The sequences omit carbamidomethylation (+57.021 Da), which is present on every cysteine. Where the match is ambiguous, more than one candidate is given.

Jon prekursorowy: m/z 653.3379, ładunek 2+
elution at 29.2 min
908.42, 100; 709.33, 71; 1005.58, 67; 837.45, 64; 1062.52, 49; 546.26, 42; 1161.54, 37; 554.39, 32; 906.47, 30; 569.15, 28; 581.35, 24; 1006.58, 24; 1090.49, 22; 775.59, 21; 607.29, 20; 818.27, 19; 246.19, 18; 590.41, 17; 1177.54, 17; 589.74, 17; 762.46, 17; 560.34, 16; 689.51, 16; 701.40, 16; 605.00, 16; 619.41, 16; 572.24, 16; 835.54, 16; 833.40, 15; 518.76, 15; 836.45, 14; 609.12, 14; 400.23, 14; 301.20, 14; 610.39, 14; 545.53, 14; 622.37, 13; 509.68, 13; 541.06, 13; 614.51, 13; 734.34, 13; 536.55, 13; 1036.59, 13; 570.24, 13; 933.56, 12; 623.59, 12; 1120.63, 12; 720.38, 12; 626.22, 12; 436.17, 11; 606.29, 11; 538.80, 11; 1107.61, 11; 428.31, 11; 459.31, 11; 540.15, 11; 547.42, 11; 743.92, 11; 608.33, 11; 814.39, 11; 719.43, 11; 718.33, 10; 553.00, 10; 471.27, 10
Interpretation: KGN(+0.98)VATEISTER
Chance of being right: 99%
Other contenders: nothing close
Elemental formula: C53H92N16O22 | Calculated mass: 1304.6572 Da | Precursor error: +3.1 ppm | Intensity explained: 23% | Protein: Apolipoprotein B-100 (APOB, P04114) | Protein positions: 196-207 | Taxon: Homo sapiens | Observed mass: 1304.661 Da
Peak labels: 301.20 is b3, 400.23 is b4, 471.27 is b5, 554.39 is b6-H2O, 572.24 is b6, 701.40 is b7, 734.34 is y6, 814.39 is b8, 835.54 is y7, 906.47 is y8, 1005.58 is y9, 1006.58 is y9+i, 1120.63 is y10, 1177.54 is y11

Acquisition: Taxonomy: Homo sapiens. Proteins were proteolysed with trypsin. The peptide ions were fragmented by CID; the mass spectrometer was LTQ Orbitrap Velos. Fragment m/z values are accurate only to about 0.5.